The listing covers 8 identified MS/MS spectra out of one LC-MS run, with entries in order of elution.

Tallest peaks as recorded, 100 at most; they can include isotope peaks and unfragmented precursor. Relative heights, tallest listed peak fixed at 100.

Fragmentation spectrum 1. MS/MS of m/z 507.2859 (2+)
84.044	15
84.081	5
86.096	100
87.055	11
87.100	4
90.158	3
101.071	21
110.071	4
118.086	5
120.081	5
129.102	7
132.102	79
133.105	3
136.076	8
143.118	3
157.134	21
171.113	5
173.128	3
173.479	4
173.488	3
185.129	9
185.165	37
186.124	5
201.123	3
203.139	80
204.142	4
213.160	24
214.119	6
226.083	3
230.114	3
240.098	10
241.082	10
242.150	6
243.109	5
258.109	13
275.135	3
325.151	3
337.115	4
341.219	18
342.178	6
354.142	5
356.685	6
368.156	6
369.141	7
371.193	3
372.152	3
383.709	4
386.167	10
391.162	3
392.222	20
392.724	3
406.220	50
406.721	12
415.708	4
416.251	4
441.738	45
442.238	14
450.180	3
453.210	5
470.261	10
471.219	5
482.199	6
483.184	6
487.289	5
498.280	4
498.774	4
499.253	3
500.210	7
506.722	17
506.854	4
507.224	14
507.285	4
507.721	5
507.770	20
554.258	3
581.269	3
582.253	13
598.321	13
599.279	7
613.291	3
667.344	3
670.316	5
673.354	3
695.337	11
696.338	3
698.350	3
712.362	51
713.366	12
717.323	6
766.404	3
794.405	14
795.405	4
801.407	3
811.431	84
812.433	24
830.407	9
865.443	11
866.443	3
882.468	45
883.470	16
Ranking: {"VIQEQNVAL": 0.99}
Assignments:
84.044 imm. E-H2O
86.096 imm. L/I
87.055 imm. N
87.100 imm. L/I iso1
101.071 imm. Q
132.102 y1+
133.105 y1+ iso1
143.118 int(VA-CO)
171.113 int(VA)
185.129 y2-H2O+
185.165 a2+
186.124 int(NV-CO)
203.139 y2+
204.142 y2+ iso1
213.160 b2+
214.119 int(NV)
230.114 int(QE-CO)
240.098 int(QE-H2O)
242.150 int(IQ)
243.109 int(QN)
258.109 int(QE)
341.219 b3+
342.178 int(QNV)
354.142 int(EQN-H2O)
368.156 int(QEQ-H2O)
371.193 int(IQE)
372.152 int(EQN)
386.167 int(QEQ)
416.251 y4+
470.261 b4+
471.219 int(EQNV)
498.280 p-H2O++
498.774 p-NH3++
499.253 int(IQEQ)
500.210 int(QEQN)
507.285 p++
598.321 b5+
673.354 y6+
695.337 b6-NH3+
696.338 b6-NH3+ iso1
712.362 b6+
713.366 b6+ iso1
794.405 b7-NH3+
795.405 b7-NH3+ iso1
801.407 y7+
811.431 b7+
812.433 b7+ iso1
865.443 b8-NH3+
866.443 b8-NH3+ iso1
882.468 b8+
883.470 b8+ iso1

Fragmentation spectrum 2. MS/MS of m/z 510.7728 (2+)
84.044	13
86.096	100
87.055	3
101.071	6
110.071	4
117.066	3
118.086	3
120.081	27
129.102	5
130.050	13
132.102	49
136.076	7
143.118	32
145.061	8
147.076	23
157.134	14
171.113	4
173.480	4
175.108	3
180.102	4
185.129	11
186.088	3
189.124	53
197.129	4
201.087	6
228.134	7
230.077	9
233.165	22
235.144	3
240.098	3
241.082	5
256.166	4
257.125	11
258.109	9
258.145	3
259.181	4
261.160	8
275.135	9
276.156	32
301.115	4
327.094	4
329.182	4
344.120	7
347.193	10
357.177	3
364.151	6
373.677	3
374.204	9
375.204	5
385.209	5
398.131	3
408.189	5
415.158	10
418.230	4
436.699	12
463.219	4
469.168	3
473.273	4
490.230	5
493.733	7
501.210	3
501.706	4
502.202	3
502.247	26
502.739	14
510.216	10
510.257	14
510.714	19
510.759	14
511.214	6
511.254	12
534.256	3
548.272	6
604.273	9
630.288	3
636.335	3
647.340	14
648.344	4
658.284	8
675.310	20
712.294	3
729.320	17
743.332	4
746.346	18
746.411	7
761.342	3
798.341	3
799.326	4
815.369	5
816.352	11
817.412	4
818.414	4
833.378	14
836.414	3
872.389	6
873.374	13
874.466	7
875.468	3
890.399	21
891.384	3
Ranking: {"ALAEYVVQQ": 0.99}
Assignments:
84.044 imm. E-H2O
86.096 imm. L/I
101.071 imm. Q
130.050 y1-NH3+
136.076 imm. Y
147.076 y1+
157.134 a2+
185.129 b2+
256.166 b3+
257.125 y2-H2O+
258.109 y2-NH3+
275.135 y2+
357.177 y3-NH3+
364.151 int(AEY)
374.204 y3+
375.204 y3+ iso1
385.209 b4+
463.219 int(AEYV)
473.273 y4+
548.272 b5+
636.335 y5+
647.340 b6+
648.344 b6+ iso1
746.411 b7+
836.414 y7+
874.466 b8+
875.468 b8+ iso1

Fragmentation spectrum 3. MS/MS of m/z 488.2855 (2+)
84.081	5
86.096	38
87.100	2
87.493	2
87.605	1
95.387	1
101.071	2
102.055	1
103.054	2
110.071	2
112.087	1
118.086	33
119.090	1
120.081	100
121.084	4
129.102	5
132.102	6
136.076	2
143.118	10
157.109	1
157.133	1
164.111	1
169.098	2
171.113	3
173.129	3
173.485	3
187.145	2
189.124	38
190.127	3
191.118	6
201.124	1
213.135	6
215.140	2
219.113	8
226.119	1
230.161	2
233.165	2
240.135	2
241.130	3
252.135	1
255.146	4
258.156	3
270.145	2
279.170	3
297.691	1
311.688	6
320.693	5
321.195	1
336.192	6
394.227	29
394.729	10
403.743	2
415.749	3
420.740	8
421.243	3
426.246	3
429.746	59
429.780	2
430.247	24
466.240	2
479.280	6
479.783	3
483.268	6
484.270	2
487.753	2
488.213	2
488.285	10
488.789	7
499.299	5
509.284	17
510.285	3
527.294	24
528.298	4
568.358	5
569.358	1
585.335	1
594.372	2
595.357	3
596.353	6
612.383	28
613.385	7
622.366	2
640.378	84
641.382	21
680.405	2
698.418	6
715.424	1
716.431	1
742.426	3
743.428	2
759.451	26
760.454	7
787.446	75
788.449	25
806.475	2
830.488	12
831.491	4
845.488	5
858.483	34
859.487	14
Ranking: {"RTPATLFAV": 0.99}
Assignments:
86.096 imm. L/I
87.100 imm. L/I iso1
112.087 imm. R-NH3
118.086 y1+
119.090 y1+ iso1
120.081 imm. F
121.084 imm. F iso1
169.098 int(PA)
171.113 y2-H2O+
187.145 int(TL-CO)
189.124 y2+
190.127 y2+ iso1
191.118 int(FA-CO)
215.140 int(TL)
219.113 int(FA)
230.161 a2+
241.130 b2-NH3+
252.135 int(TPA-H2O)
255.146 b5-H2O++
258.156 b2+
270.145 int(TPA)
311.688 b6-H2O++
320.693 b6++
321.195 b6++ iso1
336.192 y3+
394.227 b7++
394.729 b7++ iso1
420.740 b8-H2O++
421.243 b8-H2O++ iso1
426.246 b4+
429.746 b8++
430.247 b8++ iso1
479.280 p-H2O++
479.783 p-H2O++ iso1
488.285 p++
488.789 p++ iso1
499.299 a5+
509.284 b5-H2O+
510.285 b5-H2O+ iso1
527.294 b5+
528.298 b5+ iso1
612.383 a6+
613.385 a6+ iso1
622.366 b6-H2O+
640.378 b6+
641.382 b6+ iso1
759.451 a7+
760.454 a7+ iso1
787.446 b7+
788.449 b7+ iso1
830.488 a8+
831.491 a8+ iso1
858.483 b8+
859.487 b8+ iso1

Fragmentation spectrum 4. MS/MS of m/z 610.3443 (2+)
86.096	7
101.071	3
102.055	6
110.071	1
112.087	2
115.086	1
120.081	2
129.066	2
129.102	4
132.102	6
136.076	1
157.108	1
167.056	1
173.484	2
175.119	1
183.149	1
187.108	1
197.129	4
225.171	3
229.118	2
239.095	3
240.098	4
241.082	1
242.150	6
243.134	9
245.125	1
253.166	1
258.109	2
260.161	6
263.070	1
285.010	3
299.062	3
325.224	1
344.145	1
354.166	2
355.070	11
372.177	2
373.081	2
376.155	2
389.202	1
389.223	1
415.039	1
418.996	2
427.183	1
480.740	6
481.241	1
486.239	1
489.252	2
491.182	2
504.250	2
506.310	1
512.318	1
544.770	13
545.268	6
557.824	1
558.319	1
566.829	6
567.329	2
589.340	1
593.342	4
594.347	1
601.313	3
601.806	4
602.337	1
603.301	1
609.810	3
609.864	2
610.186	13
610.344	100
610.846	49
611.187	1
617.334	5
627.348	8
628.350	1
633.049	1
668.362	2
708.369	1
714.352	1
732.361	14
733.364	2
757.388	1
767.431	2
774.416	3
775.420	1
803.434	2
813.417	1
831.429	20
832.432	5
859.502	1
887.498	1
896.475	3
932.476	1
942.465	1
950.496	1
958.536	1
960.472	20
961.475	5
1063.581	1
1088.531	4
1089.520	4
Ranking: {"RLIEDFLARS": 0.90}
Assignments:
86.096 imm. L/I
102.055 imm. E
112.087 imm. R-NH3
120.081 imm. F
245.125 y2-NH3+
253.166 b2-NH3+
512.318 b4+
557.824 b9++
593.342 y5+
594.347 y5+ iso1
610.344 p++
610.846 p++ iso1
627.348 b5+
628.350 b5+ iso1
708.369 y6+
757.388 b6-NH3+
774.416 b6+
775.420 b6+ iso1
859.502 a7+
887.498 b7+
950.496 y8+
958.536 b8+
1063.581 y9+
Probably mixed in: KLM(+15.99)DLDVEQL/2 at m/z 610.32, with y1+ 132.102, y2+ 260.161, y3+ 389.202, b3+ 389.223, b4+ 504.250, y5+ 603.301, b5+ 617.334, b6+ 732.361, b7+ 831.429, b8+ 960.472, b9+ 1088.531

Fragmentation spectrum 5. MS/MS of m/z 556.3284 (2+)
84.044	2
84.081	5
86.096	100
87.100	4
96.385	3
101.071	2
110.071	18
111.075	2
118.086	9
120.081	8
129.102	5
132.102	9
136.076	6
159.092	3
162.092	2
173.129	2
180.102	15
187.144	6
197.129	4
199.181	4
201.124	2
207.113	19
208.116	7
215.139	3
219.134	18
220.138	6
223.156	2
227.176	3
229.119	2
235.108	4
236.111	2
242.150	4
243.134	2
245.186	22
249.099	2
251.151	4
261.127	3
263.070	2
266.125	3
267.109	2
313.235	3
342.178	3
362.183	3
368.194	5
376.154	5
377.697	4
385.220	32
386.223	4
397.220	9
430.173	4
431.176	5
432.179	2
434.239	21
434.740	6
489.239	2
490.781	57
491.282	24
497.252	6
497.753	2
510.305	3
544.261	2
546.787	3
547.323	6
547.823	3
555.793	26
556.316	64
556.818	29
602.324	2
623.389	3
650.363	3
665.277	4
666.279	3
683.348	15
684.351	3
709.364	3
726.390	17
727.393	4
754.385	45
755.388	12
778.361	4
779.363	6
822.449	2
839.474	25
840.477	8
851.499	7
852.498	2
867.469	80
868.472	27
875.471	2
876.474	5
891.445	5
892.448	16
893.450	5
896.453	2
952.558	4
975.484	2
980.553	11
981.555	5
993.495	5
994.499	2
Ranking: {"RLDPSGGALLL": 0.99}
Assignments:
86.096 imm. L/I
87.100 imm. L/I iso1
132.102 y1+
201.124 int(LD-CO)
227.176 y2-H2O+
229.119 int(LD)
242.150 int(GAL)
245.186 y2+
342.178 b7++
368.194 b3-NH3+
377.697 b8++
385.220 b3+
386.223 b3+ iso1
434.239 b9++
434.740 b9++ iso1
490.781 b10++
491.282 b10++ iso1
547.323 p-H2O++
547.823 p-H2O++ iso1
683.348 b7+
684.351 b7+ iso1
726.390 a8+
727.393 a8+ iso1
754.385 b8+
755.388 b8+ iso1
839.474 a9+
840.477 a9+ iso1
867.469 b9+
868.472 b9+ iso1
952.558 a10+
980.553 b10+
981.555 b10+ iso1
Probably mixed in: LM(+15.99)DLLIHQL/2 at m/z 556.31, with b2+ 261.127, b3+ 376.154, y3+ 397.220, b4+ 489.239, y4+ 510.305, b5+ 602.324, y5+ 623.389, y7+ 851.499

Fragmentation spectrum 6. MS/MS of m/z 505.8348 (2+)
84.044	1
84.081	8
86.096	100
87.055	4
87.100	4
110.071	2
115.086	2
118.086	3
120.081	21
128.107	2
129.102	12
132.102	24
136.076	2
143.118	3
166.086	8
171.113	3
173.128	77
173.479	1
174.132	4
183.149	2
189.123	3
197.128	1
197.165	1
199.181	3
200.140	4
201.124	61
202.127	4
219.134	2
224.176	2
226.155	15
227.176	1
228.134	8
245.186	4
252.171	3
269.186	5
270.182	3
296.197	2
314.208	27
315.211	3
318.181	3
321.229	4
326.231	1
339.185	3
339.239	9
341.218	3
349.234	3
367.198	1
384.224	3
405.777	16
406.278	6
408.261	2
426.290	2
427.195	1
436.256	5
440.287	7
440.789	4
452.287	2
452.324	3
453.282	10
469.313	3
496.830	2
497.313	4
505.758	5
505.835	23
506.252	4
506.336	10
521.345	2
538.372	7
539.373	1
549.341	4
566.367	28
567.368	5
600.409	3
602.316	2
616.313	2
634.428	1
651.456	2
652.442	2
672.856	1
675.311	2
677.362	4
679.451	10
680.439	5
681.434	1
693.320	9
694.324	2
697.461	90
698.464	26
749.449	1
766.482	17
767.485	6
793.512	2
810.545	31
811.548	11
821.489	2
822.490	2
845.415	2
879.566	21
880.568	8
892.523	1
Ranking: {"SLLPKLNII": 0.99}
Assignments:
84.081 imm. K-NH3
86.096 imm. L/I
87.055 imm. N
87.100 imm. L/I iso1
132.102 y1+
173.128 a2+
174.132 a2+ iso1
200.140 int(LN-CO)
201.124 b2+
202.127 b2+ iso1
226.155 int(PK)
227.176 y2-H2O+
228.134 int(LN)
245.186 y2+
270.182 b5++
296.197 b3-H2O+
314.208 b3+
315.211 b3+ iso1
339.239 int(LPK)
341.218 y3-H2O+
349.234 y6++
405.777 y7++
406.278 y7++ iso1
440.287 b8++
440.789 b8++ iso1
452.324 int(LLPK)
453.282 int(PKLN)
469.313 int(KLNI)
496.830 p-H2O++
505.835 p++
506.336 p++ iso1
521.345 b5-H2O+
566.367 int(PKLNI)
567.368 int(PKLNI) iso1
600.409 y5+
634.428 b6-H2O+
652.442 b6+
680.439 y6-NH3+
697.461 y6+
698.464 y6+ iso1
749.449 b7-NH3+
766.482 b7+
767.485 b7+ iso1
793.512 y7-NH3+
810.545 y7+
811.548 y7+ iso1
879.566 b8+
880.568 b8+ iso1

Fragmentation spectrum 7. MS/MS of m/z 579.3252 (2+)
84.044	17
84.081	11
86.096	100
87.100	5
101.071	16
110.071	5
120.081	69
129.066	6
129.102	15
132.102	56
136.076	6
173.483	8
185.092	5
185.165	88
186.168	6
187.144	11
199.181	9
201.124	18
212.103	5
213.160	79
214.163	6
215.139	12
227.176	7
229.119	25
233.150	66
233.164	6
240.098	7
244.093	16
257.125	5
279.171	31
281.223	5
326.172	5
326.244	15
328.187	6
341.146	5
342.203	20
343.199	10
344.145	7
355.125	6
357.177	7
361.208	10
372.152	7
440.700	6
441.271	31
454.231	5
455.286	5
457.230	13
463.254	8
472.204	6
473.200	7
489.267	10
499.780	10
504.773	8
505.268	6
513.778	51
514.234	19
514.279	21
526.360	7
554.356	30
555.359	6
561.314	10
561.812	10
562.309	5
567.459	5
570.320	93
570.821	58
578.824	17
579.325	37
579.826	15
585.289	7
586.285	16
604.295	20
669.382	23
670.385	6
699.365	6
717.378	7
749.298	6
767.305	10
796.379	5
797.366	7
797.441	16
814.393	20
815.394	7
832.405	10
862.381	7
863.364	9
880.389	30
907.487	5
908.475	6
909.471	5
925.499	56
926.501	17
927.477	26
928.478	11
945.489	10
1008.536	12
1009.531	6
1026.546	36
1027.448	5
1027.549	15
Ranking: {"VLLDLDQQTL": 0.99}
Assignments:
84.044 imm. Q-NH3
86.096 imm. L/I
87.100 imm. L/I iso1
101.071 imm. Q
132.102 y1+
185.165 a2+
186.168 a2+ iso1
199.181 int(LL-CO)
201.124 int(LD-CO)
213.160 b2+
214.163 b2+ iso1
215.139 y2-H2O+
227.176 int(LL)
229.119 int(LD)
233.150 y2+
244.093 int(DQ)
257.125 int(QQ)
326.244 b3+
342.203 int(LLD)
343.199 y3-H2O+
344.145 int(DLD)
357.177 int(LDQ)
361.208 y3+
372.152 int(DQQ)
441.271 b4+
455.286 int(LLDL)
457.230 int(LDLD)
472.204 int(DLDQ)
473.200 int(DQQT)
489.267 y4+
526.360 a5+
554.356 b5+
555.359 b5+ iso1
570.320 p-H2O++
570.821 p-H2O++ iso1
579.325 p++
579.826 p++ iso1
586.285 y5-H2O+
604.295 y5+
669.382 b6+
670.385 b6+ iso1
699.365 y6-H2O+
717.378 y6+
797.441 b7+
814.393 y7-H2O+
815.394 y7-H2O+ iso1
832.405 y7+
907.487 b8-H2O+
908.475 b8-NH3+
909.471 b8-NH3+ iso1
925.499 b8+
926.501 b8+ iso1
927.477 y8-H2O+
928.478 y8-H2O+ iso1
945.489 y8+
1008.536 b9-H2O+
1009.531 b9-H2O+ iso1
1026.546 b9+
1027.549 b9+ iso1

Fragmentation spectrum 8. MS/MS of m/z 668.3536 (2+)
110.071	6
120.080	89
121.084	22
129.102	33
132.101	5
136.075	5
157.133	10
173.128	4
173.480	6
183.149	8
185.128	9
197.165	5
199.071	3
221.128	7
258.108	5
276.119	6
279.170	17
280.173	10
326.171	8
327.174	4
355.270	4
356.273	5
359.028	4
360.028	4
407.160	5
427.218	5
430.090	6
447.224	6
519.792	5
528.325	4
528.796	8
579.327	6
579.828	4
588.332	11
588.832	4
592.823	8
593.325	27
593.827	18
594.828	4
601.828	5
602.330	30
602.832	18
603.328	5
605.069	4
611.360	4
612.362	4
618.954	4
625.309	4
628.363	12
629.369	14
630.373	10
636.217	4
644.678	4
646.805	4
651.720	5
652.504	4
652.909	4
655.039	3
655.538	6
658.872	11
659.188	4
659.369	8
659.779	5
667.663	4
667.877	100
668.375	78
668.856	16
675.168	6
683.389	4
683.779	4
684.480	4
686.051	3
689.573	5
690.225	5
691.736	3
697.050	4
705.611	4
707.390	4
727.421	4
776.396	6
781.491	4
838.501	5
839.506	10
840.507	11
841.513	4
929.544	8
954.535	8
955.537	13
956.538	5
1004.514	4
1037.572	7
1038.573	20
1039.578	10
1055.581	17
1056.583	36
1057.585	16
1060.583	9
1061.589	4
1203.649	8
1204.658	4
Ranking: {"ALFDIQKIMQE": 0.99}
Assignments:
120.080 imm. F
121.084 imm. F iso1
157.133 a2+
185.128 b2+
258.108 y2-H2O+
276.119 y2+
407.160 y3+
447.224 b4+
776.396 y6+
929.544 b8+
1004.514 y8+
1060.583 b9+
1061.589 b9+ iso1

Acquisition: Sampled organism(s): Homo sapiens. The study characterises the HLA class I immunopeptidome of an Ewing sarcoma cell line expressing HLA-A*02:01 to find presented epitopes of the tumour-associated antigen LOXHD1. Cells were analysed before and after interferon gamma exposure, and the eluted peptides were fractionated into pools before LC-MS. Recorded for this sample: run type: fraction series; strain: SK-N-MC expressing HLA-A*02:01; material: cells; health: Ewing sarcoma; treatment: interferon gamma; dose: 100 IU/mL; time: 24 h; extract: HLA class I peptides (bb7.2 immunoprecipitation); fraction: 5. The spectra come from peptides that were not subjected to protease digestion. For these measurements the instrument was Orbitrap Fusion and fragmentation was done by HCD.